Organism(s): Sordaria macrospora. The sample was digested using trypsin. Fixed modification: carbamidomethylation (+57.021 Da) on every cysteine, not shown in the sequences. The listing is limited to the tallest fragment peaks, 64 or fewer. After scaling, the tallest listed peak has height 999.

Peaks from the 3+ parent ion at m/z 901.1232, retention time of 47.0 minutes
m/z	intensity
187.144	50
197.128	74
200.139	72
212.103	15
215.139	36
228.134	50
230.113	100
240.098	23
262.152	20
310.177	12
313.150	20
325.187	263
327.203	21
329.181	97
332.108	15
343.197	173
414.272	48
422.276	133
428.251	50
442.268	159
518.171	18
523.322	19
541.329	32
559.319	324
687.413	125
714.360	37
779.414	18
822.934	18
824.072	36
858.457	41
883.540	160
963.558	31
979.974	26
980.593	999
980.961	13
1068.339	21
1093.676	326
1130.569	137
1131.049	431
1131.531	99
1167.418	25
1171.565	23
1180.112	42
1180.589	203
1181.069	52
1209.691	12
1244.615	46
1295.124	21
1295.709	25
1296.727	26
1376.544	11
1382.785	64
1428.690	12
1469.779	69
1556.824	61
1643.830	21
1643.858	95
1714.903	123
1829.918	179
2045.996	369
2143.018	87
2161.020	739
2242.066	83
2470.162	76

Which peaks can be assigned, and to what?
262.152,y2 +SR
559.319,y5 +PSI
687.413,y6 +K
883.540,y8 +PV
980.593,y9 +P
1093.676,y10 +L
1295.709,y12 +SD
1382.785,y13 +S
1469.779,y14 +S
1556.824,y15 +S
1643.858,y16 +S
1714.903,y17 +A
1829.918,y18 +D
979.974,y19²⁺ +E
2045.996,y20 +S
2161.020,y21 +D
1130.569,y22²⁺ +V
215.139,b2 +IT
343.197,b3 +Q
442.268,b4 +V
541.329,b5 +V
2143.018,b21
963.558,y9-NH3
2242.066,y22-H2O
1171.565,y23-NH3²⁺
2470.162,y24-NH3
197.128,b2-H2O
325.187,b3-H2O
523.322,b5-H2O
187.144,a2
414.272,a4
200.139,internal QV-CO
212.103,internal TQ-H2O
228.134,internal QV
230.113,internal TQ
327.203,internal QVV
329.181,internal TQV
332.108,internal DSE
422.276,internal PPVK
428.251,internal TQVV

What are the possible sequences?
ITQVVDSEDASSSSSDLPPVKPSISR, 0.99

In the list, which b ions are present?
b2, b3, b4, b5 and b21.

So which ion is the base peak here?
m/z 980.593 is y9: the last 9 residues (PPVKPSISR), charge 1+.